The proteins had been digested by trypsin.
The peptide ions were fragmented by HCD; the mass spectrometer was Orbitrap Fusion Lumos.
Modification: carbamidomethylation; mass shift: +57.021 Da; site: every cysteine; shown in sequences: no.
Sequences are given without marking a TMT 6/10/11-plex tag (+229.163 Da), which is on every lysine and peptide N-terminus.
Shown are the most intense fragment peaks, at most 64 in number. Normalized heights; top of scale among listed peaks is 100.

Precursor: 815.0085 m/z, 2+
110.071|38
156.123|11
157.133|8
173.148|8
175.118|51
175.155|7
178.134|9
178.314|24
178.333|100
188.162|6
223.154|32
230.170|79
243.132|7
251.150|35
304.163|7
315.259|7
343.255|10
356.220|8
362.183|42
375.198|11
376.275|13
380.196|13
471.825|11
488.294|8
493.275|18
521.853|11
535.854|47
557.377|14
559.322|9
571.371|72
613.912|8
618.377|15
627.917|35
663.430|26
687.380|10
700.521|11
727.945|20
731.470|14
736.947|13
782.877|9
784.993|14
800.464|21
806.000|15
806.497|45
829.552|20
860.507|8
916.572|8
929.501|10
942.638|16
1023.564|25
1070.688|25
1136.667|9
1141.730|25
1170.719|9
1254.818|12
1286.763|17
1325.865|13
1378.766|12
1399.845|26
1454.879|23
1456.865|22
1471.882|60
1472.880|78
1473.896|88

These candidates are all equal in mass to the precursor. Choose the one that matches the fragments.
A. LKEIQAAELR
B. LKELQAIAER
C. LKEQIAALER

B, namely LKELQAIAER. A count of matched b and y ions gives 16 for A, 22 for B and 17 for C.

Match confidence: 99%
Matched peaks:
175.118  y1
230.170  whole tag
304.163  y2
315.259  a1
343.255  b1
375.198  y3
535.854  b5 2+
559.322  y5
571.371  b6 2+
627.917  b7 2+
663.430  b8 2+
687.380  y6
700.521  b2
727.945  b9 2+
800.464  y7
806.000  parent-H2O 2+
806.497  parent-NH3 2+
829.552  b3
929.501  y8
942.638  b4
1070.688  b5
1141.730  b6
1254.818  b7
1286.763  y9
1325.865  b8
1454.879  b9